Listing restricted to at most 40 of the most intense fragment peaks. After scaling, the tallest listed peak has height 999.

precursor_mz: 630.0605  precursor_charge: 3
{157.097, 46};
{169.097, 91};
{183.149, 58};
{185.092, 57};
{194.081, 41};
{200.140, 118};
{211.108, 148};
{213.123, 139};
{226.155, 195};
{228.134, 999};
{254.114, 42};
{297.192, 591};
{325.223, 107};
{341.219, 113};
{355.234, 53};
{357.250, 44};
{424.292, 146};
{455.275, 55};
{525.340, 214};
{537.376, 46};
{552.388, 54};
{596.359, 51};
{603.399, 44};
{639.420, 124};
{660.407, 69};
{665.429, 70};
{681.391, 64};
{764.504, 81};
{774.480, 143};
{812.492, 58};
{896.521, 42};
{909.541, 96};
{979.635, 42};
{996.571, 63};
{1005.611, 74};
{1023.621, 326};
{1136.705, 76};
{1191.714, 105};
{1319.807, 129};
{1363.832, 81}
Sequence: VQIPKVVKSPSSLPAKPL (near certain)
Mass error: +2.1 ppm; Bond coverage: 9 of 17; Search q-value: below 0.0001; Protein match: SLAM family member 7 (Slamf7, Q8BHK6); Residues: 305-322; Residues the ladder does not order: V1-Q2, P4-V6, S11-L13, P14-A15, K16-L18
Assigned peaks: 357.25 (y(3)); 525.34 (y(5)); 812.49 (y(8)); 909.54 (y(9)); 455.28 (y(9)^2); 996.57 (y(10)); 774.48 (y(15)^2); 228.13 (b(2)); 341.22 (b(3)); 665.43 (b(6)); 764.50 (b(7)); 979.64 (b(9)); 1363.83 (b(13)); 211.11 (b(2)-17); 200.14 (a(2)); 157.10 (internal SP-28); 169.10 (internal PA); 185.09 (internal SP); 226.16 (internal PK); 297.19 (internal PAK); 325.22 (internal PKV); 424.29 (internal PKVV); 552.39 (internal PKVVK); 639.42 (internal PKVVKS)

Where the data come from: The analysis was done without digesting the sample with a protease. The data come from Q Exactive.